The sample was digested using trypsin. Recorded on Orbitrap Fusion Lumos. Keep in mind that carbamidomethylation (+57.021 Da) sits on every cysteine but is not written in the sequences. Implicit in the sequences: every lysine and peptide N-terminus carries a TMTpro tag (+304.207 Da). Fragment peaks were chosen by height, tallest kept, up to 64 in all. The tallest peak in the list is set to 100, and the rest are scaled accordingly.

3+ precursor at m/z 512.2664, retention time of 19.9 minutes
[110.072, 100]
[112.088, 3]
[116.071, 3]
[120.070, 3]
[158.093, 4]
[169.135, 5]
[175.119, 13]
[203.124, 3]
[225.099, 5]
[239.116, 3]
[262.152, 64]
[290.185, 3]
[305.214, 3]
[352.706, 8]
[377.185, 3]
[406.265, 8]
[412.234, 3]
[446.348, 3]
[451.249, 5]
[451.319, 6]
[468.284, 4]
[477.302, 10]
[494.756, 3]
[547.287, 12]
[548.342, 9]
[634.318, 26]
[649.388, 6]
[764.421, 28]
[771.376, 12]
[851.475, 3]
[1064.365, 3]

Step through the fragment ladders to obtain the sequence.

The precursor ion at m/z 512.2664 carries charge 3+, so its neutral mass is 1533.777 Da.

y-ion series, C-terminus onward, starting at 19.018 (water plus a proton):
y1 175.119: +156.101 = R
y2 262.152: +87.033 = S
y3 377.185: +115.033 = D
y5 547.287: +170.102 = perhaps A + V, or G + L/I (order unknown)
y6 634.318: +87.031 = S
y7 771.376: +137.058 = H
Gap between the last y ion and the whole peptide (MH+): 763.41 = a gap, not read here

Beginning at a proton (1.007), read the b ions from the N-terminus:
b1 406.265: +405.258 = T with the terminal +304.21
b2 477.302: +71.037 = A
b3 548.342: +71.040 = A
b4 649.388: +101.046 = T
b5 764.421: +115.033 = D

So far the sequence reads TAATDHS[gap 170.102]DSR, with masses in place of the unread parts.

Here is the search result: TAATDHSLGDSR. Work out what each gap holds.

170.102: LG, 170.106 by calculation
Its calculated mass is 1533.771 Da, and the precursor gives 1533.777.

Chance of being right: 99%
Interpreted peaks: 110.07 (imm H), 262.15 (y2+), 764.42 (b5+), 634.32 (y6+), 175.12 (y1+), 547.29 (y5+), 771.38 (y7+), 477.30 (b2+), 548.34 (b3+), 406.27 (b1+), 649.39 (b4+), 451.25 (b6++), 225.10 (internal HS), 158.09 (y1-NH3+), 305.21 (whole tag), 494.76 (b7++), 112.09 (imm R-NH3), 377.19 (y3+)